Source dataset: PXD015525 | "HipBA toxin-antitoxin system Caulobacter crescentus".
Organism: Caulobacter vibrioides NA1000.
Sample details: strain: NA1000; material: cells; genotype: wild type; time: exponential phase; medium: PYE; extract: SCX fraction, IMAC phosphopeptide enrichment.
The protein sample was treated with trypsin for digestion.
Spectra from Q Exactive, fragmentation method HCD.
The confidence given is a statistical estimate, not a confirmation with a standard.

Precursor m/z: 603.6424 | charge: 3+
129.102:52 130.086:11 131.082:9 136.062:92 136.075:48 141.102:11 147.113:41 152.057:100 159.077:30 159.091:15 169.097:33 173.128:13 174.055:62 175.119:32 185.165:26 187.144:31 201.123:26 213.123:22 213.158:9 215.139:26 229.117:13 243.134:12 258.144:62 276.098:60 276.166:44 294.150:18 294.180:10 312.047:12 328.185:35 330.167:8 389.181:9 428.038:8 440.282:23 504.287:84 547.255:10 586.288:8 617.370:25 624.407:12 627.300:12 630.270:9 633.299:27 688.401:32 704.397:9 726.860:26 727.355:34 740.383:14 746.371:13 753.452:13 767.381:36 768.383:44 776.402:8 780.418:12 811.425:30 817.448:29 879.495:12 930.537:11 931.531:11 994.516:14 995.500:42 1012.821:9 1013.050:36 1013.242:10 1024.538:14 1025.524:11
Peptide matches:
1. SAVVPAMENVALWHER: 99%
Intensity explained: 19% | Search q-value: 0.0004 | Protein: Adenylosuccinate lyase (CCNA_02572, A0A0H3CCG5) | Species: Caulobacter vibrioides | Observed mass: 1807.905 Da | Order not shown by the fragments: S1-A2, P5-E8, N9-V10, W13-E15
Explained peaks:
  131.082 a2
  159.077 b2
  159.091 imm(W)
  175.119 y1
  258.144 b3
  627.300 y4
  726.860 y12++
  727.355 y12++ 13C
  740.383 y5
  767.381 b8-H2O
  776.402 y13++
  811.425 y6
  1024.538 y8